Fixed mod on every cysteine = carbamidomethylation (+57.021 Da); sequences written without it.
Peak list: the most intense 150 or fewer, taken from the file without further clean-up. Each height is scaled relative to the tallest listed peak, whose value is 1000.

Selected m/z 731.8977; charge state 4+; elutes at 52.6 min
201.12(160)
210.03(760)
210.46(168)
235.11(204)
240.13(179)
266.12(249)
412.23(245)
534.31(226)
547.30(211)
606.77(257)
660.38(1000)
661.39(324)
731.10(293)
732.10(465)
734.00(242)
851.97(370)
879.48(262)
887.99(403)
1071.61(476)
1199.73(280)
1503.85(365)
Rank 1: GHAAPILYAAWAEAGFVKEADLINLRK
Reliability: high, 90%
Next best: none found
Molecular formula: C136H210N36O36
Bond coverage: 7 of 26
Source protein: Transketolase (TKT, B5X4R7)
Location: 76-102
Measured neutral mass: 2923.562 Da
Labelled peaks: 1071.61 (y9) | 1199.73 (y10) | 851.97 (y15^2) | 266.12 (b3) | 547.30 (b6) | 660.38 (b7) | 412.23 (b8^2) | 235.11 (internal YA) | 240.13 (internal AAP) | 661.39 (b7 M+1)

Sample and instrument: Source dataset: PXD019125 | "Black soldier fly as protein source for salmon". Origin (species): Salmo salar. Digestion of the proteins employed trypsin. Instrument: Q Exactive (fragmentation by HCD).